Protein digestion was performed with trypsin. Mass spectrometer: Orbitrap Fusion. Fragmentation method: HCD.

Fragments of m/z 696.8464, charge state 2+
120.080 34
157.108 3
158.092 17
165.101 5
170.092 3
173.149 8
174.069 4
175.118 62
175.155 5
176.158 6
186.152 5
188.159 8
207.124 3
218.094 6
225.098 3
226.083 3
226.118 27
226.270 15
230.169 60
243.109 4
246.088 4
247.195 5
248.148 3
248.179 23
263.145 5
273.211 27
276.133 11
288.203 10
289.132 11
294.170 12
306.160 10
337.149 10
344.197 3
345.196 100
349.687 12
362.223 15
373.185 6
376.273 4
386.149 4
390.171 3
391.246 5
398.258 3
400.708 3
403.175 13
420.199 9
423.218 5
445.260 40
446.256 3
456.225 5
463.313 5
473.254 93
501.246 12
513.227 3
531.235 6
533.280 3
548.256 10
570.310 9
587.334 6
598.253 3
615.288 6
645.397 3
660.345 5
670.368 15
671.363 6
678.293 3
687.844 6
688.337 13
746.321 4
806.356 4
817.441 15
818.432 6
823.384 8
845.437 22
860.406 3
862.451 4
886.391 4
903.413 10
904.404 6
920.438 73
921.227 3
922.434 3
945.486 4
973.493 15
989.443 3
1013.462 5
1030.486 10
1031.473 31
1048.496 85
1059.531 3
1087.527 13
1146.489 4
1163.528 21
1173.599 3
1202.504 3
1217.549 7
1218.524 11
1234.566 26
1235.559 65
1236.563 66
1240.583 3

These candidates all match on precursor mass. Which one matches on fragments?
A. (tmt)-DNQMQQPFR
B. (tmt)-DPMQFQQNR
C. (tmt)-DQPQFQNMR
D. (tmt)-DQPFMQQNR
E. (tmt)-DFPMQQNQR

C, which is (tmt)-DQPQFQNMR. The b and y ions that match come to 3 for A, 3 for B, 13 for C, 7 for D and 3 for E.

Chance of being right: 99%
Labelled peaks: 120.080 is Imm-F; 157.108 is y_1-H2O; 158.092 is y_1-NH3; 175.118 is y_1; 218.094 is int. NM-CO; 226.118 is int. QP; 230.169 is tag ion; 243.109 is int. QN; 246.088 is int. NM; 276.133 is int. QF; 289.132 is y_2-NH3; 306.160 is y_2; 345.196 is b_1; 373.185 is int. PQF; 403.175 is y_3-NH3; 420.199 is y_3; 445.260 is a_2; 456.225 is b_2-NH3; 473.254 is b_2; 501.246 is int. QPQF; 531.235 is y_4-NH3; 548.256 is y_4; 570.310 is b_3; 615.288 is int. PQFQN; 678.293 is y_5-NH3; 687.844 is parent-H2O^2; 688.337 is parent-NH3^2; 806.356 is y_6-NH3; 817.441 is a_5; 823.384 is y_6; 845.437 is b_5; 903.413 is y_7-NH3; 920.438 is y_7; 973.493 is b_6; 1031.473 is y_8-NH3; 1048.496 is y_8; 1087.527 is b_7